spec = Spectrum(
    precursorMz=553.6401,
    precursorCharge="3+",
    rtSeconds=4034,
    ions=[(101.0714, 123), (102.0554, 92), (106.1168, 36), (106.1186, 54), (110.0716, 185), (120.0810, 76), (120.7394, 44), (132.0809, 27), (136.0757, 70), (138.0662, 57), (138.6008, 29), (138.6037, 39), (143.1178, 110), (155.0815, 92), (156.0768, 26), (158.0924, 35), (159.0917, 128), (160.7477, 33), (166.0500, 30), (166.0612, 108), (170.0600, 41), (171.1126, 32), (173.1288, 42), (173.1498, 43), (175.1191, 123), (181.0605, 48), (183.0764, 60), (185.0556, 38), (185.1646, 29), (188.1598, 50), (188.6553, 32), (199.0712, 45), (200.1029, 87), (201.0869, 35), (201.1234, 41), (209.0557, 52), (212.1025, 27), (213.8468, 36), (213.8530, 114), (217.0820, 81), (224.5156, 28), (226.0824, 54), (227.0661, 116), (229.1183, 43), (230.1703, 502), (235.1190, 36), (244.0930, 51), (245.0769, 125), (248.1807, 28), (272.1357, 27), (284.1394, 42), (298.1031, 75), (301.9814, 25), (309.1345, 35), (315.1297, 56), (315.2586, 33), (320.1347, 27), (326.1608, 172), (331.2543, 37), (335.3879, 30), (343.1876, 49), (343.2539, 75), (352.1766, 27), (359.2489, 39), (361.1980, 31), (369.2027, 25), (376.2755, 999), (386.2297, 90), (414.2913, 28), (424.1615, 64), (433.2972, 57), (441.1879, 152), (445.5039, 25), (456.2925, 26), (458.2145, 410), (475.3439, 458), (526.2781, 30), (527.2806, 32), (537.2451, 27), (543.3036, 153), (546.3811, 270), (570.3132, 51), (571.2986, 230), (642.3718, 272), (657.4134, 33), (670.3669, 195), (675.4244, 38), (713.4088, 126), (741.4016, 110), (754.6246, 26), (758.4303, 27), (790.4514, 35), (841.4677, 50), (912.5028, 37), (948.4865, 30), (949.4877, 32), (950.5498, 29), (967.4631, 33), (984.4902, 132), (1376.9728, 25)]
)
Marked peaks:
101.0714: imm(Q)
102.0554: imm(E)
143.1178: int. VA-CO
159.0917: imm(W)
171.1126: int. VA
183.0764: int. EA-H2O
200.1029: int. AQ
201.0869: int. EA
201.1234: int. DL-CO
217.0820: int. DE-CO
227.0661: int. DE-H2O
229.1183: int. DL
230.1703: intact tag
244.0930: int. QD
245.0769: int. DE
272.1357: int. RD
315.1297: int. AQD
326.1608: b2-NH3
343.1876: b2
359.2489: y1-NH3
376.2755: y1
441.1879: b3-NH3
458.2145: b3
475.3439: y2
543.3036: a4
546.3811: y3
571.2986: b4
642.3718: a5
657.4134: y4-H2O
670.3669: b5
675.4244: y4
713.4088: a6
741.4016: b6
790.4514: y5
967.4631: b8-NH3
984.4902: b8
Candidates:
* WRDLVAQDEAVK(+229.16)	confident
Modified residues: a TMT 6/10/11-plex tag on K12
Formula: C71[13C]4H120N19[15N]O22
Theoretical neutral mass: 1657.8991 Da
Precursor mass error: -0.4 ppm
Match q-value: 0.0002
Protein: LD27185p (GstO2, Q7K206)
Protein's organism: Drosophila melanogaster
Precursor neutral mass: 1657.898 Da
Order not fixed by the main ion series: W1-R2

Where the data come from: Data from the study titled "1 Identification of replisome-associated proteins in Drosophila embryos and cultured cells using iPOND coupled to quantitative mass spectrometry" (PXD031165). The biological material was derived from Drosophila melanogaster. Recorded for this sample: material: whole embryos; time: 3-5 h after egg laying (post-MZT); extract: iPOND streptavidin pull-down of EdU-labelled nascent chromatin; multiplexed conditions: EdU pulse and thymidine chase replicates. The digest was prepared with trypsin. The spectra were recorded with HCD fragmentation.